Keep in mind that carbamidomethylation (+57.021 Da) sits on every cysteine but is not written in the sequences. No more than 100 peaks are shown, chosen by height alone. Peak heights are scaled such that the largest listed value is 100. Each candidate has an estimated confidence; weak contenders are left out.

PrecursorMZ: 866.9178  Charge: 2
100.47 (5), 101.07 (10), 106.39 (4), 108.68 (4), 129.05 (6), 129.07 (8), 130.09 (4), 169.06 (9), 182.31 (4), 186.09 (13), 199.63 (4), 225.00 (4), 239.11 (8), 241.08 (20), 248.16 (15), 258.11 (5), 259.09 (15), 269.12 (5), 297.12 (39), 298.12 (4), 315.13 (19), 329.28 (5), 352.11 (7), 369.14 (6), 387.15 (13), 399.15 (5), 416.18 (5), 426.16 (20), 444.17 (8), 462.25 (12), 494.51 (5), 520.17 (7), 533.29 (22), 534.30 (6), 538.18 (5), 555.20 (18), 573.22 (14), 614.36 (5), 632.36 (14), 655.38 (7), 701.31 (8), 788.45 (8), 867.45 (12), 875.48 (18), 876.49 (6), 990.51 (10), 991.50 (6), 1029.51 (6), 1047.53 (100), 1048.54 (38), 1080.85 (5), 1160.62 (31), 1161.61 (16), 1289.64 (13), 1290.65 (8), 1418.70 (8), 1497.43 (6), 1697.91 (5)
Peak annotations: 101.07 [Imm-Q], 130.09 [y1-NH3], 169.06 [b2-H2O], 186.09 [int(GQ)], 241.08 [int(EE-H2O)], 248.16 [y2], 258.11 [int(QE)], 259.09 [int(EE)], 297.12 [b3-H2O], 298.12 [b3-H2O iso1], 315.13 [b3], 369.14 [int(QEE-H2O)], 387.15 [int(QEE)], 416.18 [a4], 426.16 [b4-H2O], 444.17 [b4], 462.25 [y4], 533.29 [y5], 534.30 [y5 iso1], 555.20 [b5-H2O], 573.22 [b5], 614.36 [y6-H2O], 632.36 [y6], 788.45 [y8], 875.48 [y9], 876.49 [y9 iso1], 990.51 [y10], 991.50 [y10 iso1], 1029.51 [y11-H2O], 1047.53 [y11], 1048.54 [y11 iso1], 1160.62 [y12], 1161.61 [y12 iso1], 1418.70 [y14]
Putative peptide: EGQEEIGDSGVVADVTK
ID confidence: 0.99
Other possibilities: -
Mods: none; Chemical formula: C71H117N19O31; Matched intensity: 79%; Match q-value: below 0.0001; Measured neutral mass: 1731.821 Da; Order not shown by the fragments: E1-Q3, G10-V11, D14-V15, T16-K17

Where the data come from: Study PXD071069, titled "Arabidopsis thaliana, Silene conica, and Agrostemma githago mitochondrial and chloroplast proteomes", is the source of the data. Recorded for this sample: organism: Arabidopsis thaliana; strain: Col-0; material: purified chloroplasts from rosette leaves; time: about 9 weeks after sowing; medium: potting mix, short day (10 h light); extract: PreOmics iST lysis, S-trap tryptic digest. The proteins had been digested by trypsin. Fragmentation by HCD; spectra measured on Q Exactive HF.